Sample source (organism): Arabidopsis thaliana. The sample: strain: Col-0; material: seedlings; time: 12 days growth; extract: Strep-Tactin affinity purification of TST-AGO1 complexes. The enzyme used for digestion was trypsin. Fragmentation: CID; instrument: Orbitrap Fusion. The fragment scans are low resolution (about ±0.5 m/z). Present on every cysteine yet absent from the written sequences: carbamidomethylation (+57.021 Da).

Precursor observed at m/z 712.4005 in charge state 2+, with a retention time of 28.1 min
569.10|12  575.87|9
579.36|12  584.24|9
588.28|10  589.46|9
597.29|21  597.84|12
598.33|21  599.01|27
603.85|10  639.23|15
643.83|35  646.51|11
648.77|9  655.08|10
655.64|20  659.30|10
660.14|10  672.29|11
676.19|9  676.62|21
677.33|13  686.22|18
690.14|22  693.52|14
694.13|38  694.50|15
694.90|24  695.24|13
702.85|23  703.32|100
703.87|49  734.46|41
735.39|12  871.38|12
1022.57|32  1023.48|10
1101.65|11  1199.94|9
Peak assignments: 734.46 is y6, 871.38 is y7, 643.83 is y12++, 690.14 is b7, 672.29 is b7-H2O, 703.32 is precursor-H2O++, 735.39 is y6 13C
Top candidate: HSVGATHPVHLIR
Certainty: high, 99%
Close rivals: none
Molecular formula: C63H102N22O16; Calculated monoisotopic mass: 1422.7844 Da; Mass error: +1.4 ppm; Intensity explained: 30%; Bonds covered: 3 of 12; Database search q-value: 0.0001; Precursor neutral mass: 1422.786 Da; Stretches of unproven order: S2-T6, P8-R13